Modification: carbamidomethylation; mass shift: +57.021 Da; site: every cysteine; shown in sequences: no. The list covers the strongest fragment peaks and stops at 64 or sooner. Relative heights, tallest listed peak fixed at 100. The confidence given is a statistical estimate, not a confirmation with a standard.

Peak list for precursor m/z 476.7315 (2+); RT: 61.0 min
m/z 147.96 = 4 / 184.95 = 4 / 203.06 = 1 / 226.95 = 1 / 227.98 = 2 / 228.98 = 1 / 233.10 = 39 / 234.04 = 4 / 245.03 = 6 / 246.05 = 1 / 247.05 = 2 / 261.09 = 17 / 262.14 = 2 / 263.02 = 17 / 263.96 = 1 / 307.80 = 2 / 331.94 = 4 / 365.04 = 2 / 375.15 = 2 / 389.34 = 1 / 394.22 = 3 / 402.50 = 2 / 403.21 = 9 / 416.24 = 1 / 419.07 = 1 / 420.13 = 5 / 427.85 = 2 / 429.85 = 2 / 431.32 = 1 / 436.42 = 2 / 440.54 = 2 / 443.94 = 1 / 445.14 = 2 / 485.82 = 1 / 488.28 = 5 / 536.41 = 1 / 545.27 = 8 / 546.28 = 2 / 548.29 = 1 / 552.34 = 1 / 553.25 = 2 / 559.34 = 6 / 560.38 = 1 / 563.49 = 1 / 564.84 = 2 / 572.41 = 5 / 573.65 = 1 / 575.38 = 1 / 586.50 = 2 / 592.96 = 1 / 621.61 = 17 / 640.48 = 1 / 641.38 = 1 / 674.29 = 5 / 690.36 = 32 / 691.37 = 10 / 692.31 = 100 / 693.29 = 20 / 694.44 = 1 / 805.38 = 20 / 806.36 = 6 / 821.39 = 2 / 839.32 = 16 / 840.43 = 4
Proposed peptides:
#1 LFARAMDE, 0.99
Modifications: none | Theoretical neutral mass: 951.4484 Da | Intensity explained: 76% | Bonds covered: 6 of 7 | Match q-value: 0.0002 | From protein: Multifunctional protein ura1 (ura1, Q09794) | Protein positions: 596-603 | Protein's organism: Schizosaccharomyces pombe | Neutral mass: 951.448 Da | Order not shown by the fragments: A3-R4
Peak labels:
m/z 147.96 = 4 <y1> / 184.95 = 4 <?> / 203.06 = 1 <?> / 226.95 = 1 <?> / 227.98 = 2 <?> / 228.98 = 1 <?> / 233.10 = 39 <a2> / 234.04 = 4 <?> / 245.03 = 6 <y2-H2O> / 246.05 = 1 <?> / 247.05 = 2 <?> / 261.09 = 17 <b2> / 262.14 = 2 <?> / 263.02 = 17 <y2> / 263.96 = 1 <?> / 307.80 = 2 <?> / 331.94 = 4 <?> / 365.04 = 2 <?> / 375.15 = 2 <?> / 389.34 = 1 <?> / 394.22 = 3 <?> / 402.50 = 2 <?> / 403.21 = 9 <b7²⁺> / 416.24 = 1 <?> / 419.07 = 1 <?> / 420.13 = 5 <y7²⁺> / 427.85 = 2 <?> / 429.85 = 2 <?> / 431.32 = 1 <?> / 436.42 = 2 <?> / 440.54 = 2 <?> / 443.94 = 1 <?> / 445.14 = 2 <?> / 485.82 = 1 <?> / 488.28 = 5 <b4> / 536.41 = 1 <?> / 545.27 = 8 <?> / 546.28 = 2 <?> / 548.29 = 1 <?> / 552.34 = 1 <?> / 553.25 = 2 <?> / 559.34 = 6 <b5> / 560.38 = 1 <b5+i> / 563.49 = 1 <?> / 564.84 = 2 <?> / 572.41 = 5 <?> / 573.65 = 1 <?> / 575.38 = 1 <?> / 586.50 = 2 <?> / 592.96 = 1 <?> / 621.61 = 17 <?> / 640.48 = 1 <?> / 641.38 = 1 <?> / 674.29 = 5 <y6-H2O> / 690.36 = 32 <b6> / 691.37 = 10 <b6+i> / 692.31 = 100 <y6> / 693.29 = 20 <y6+i> / 694.44 = 1 <?> / 805.38 = 20 <b7> / 806.36 = 6 <b7+i> / 821.39 = 2 <y7-H2O> / 839.32 = 16 <y7> / 840.43 = 4 <y7+i>

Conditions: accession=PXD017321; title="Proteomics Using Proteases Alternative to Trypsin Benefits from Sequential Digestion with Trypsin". The biological material was derived from Schizosaccharomyces pombe OY26. Spectra from LTQ Orbitrap Elite, fragmentation method CID. Expect fragment mass errors of up to 0.5 m/z.